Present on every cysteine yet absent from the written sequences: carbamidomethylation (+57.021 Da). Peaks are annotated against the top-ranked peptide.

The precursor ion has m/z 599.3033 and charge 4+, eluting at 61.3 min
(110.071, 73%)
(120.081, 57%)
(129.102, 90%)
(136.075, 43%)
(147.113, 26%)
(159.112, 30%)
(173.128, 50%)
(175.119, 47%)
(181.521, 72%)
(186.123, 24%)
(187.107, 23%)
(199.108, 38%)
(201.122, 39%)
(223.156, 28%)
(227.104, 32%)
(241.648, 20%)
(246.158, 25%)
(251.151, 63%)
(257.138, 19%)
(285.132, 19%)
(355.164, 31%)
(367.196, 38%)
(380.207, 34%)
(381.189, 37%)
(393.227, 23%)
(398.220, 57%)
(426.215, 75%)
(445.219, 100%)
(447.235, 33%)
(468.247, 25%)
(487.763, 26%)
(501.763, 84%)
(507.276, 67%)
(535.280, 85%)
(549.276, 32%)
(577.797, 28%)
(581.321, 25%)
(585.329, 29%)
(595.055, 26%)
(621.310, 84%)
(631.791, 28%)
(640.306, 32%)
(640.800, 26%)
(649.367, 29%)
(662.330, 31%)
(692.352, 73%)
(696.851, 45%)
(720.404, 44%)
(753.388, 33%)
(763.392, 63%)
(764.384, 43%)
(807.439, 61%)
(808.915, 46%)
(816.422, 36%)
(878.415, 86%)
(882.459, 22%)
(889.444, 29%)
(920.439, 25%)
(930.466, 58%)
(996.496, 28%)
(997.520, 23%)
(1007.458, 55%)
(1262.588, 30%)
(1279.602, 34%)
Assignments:
175.119: y1+ +R
246.158: y2+ +A
393.227: y3+ +F
507.276: y4+ +N
621.310: y5+ +N
692.352: y6+ +A
763.392: y7+ +A
878.415: y8+ +D
1007.458: y9+ +E
1279.602: y12+ +SGK
640.306: y12++
696.851: y13++ +I
753.388: y14++ +L
930.466: y17++ +PEQ
251.151: b2+ +HL
398.220: b3+ +F
535.280: b4+ +H
381.189: b6++ +PE
889.444: b7+ +Q
445.219: b7++
501.763: b8++ +L
816.422: b14++
1262.588: y12-NH3+
631.791: y12-NH3++
808.915: y15-NH3++
380.207: b3-H2O+
223.156: a2+
595.055: parent-NH3++++
173.128: internal-IS-CO
186.123: internal-GK
199.108: internal-PE-CO
201.122: internal-IS
227.104: internal-PE
355.164: internal-PEQ
468.247: internal-PEQL
110.071: immonium H
120.081: immonium F
Proposed peptide: HLFHPEQLISGKEDAANNFAR
Estimated confidence: secure
Modifications: none
Formula: C106H160N32O32
Calculated mass: 2393.1876 Da
Error: -1.5 ppm
Bond coverage: 16 of 20
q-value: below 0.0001
Organism: Toxoplasma gondii
Neutral mass: 2393.184 Da
Order not shown by the fragments: H1-L2, P5-E6, S10-K12

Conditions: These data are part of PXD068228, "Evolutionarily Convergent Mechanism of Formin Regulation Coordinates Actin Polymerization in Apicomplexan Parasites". Organism(s): Toxoplasma gondii ME49. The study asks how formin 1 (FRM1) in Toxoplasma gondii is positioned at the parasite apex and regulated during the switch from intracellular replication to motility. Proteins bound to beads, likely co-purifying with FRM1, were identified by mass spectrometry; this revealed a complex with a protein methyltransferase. Enzymatic digestion was performed using trypsin. Tandem mass spectra were obtained on Orbitrap Eclipse.